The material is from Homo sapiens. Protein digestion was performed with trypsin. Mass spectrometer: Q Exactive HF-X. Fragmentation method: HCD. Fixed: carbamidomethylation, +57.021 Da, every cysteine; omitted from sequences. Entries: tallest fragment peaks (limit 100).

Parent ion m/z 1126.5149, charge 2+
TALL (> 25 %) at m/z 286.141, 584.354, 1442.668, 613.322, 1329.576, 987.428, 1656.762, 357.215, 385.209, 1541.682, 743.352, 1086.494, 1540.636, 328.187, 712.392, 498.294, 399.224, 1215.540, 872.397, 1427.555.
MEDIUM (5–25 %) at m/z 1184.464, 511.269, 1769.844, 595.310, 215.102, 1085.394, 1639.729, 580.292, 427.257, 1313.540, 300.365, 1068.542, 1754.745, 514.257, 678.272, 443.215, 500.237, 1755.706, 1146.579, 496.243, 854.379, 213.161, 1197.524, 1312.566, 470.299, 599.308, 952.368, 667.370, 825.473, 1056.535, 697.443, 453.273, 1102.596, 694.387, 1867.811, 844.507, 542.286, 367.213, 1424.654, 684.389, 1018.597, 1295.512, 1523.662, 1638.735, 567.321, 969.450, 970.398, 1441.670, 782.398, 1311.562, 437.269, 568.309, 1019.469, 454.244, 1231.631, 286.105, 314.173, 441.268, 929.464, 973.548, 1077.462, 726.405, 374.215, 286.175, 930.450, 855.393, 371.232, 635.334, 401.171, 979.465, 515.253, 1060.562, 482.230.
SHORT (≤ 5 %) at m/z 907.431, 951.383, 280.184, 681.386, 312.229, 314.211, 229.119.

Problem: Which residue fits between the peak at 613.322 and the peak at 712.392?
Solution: Gap 99.070: valine (V), residue mass 99.068.

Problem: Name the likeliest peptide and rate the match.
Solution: VADVLDVLNEVDEYS(+79.97)GSSEK(+4.03)
Confidence: high, 98%

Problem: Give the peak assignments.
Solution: 213.161 (internal VL) | 215.102 (internal DV) | 229.119 (internal LD) | 280.184 (y2+) | 286.141 (b3+) | 328.187 (internal DVL) | 357.215 (a4+) | 367.213 (y3+) | 385.209 (b4+) | 399.224 (internal ADVL) | 427.257 (internal VLDV) | 443.215 (internal DVLD) | 454.244 (y4+) | 470.299 (a5+) | 498.294 (b5+) | 511.269 (y5+) | 580.292 (y6-H3PO4+) | 595.310 (b6-H2O+) | 613.322 (b6+) | 678.272 (y6+) | 694.387 (b7-H2O+) | 712.392 (b7+) | 743.352 (y7-H3PO4+) | 825.473 (b8+) | 872.397 (y8-H3PO4+) | 952.368 (y8-H2O+) | 987.428 (y9-H3PO4+) | 1068.542 (b10+) | 1085.394 (y9+) | 1086.494 (y10-H3PO4+) | 1184.464 (y10+) | 1215.540 (y11-H3PO4+) | 1295.512 (y11-H2O+) | 1329.576 (y12-H3PO4+) | 1427.555 (y12+) | 1442.668 (y13-H3PO4+) | 1540.636 (y13+) | 1639.729 (y14+) | 1656.762 (y15-H3PO4+) | 1754.745 (y15+) | 1769.844 (y16-H3PO4+) | 1867.811 (y16+)